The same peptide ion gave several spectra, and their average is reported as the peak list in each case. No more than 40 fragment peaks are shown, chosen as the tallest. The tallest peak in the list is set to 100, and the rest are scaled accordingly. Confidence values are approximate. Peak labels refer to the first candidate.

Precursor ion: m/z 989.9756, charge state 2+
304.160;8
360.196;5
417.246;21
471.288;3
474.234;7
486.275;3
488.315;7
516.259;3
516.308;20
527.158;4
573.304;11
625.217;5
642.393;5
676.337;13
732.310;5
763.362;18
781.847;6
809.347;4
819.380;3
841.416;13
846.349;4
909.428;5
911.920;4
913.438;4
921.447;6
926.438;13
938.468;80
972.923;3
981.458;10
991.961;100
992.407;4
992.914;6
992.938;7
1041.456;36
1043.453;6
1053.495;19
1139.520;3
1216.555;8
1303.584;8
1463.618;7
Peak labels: 304.16 b3, 360.20 y3, 417.25 b4, 474.23 y4, 488.32 a5, 516.31 b5, 573.30 y5, 676.34 b6, 732.31 y13(2+), 763.36 b7, 781.85 y14(2+), 841.42 y8, 911.92 y16(2+), 921.45 y9-NH3, 926.44 b8, 938.47 y9, 981.46 parent-NH3(2+), 1041.46 b9, 1053.50 y10, 1216.56 y11, 1303.58 y12, 1463.62 y13
Match: GVFIVC(cam)SYDPPGNVNGQR, very high, 99%
PTMs: carbamidomethylation on C6
Molecular formula: C86H131N25O27S
Monoisotopic mass: 1977.9367 Da
Intensity explained: 65%
Residues whose order the peaks leave open: G1-V2, P11-N13, G16-R18

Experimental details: Species sampled: Zea mays. The technique used to fragment the peptides was CID.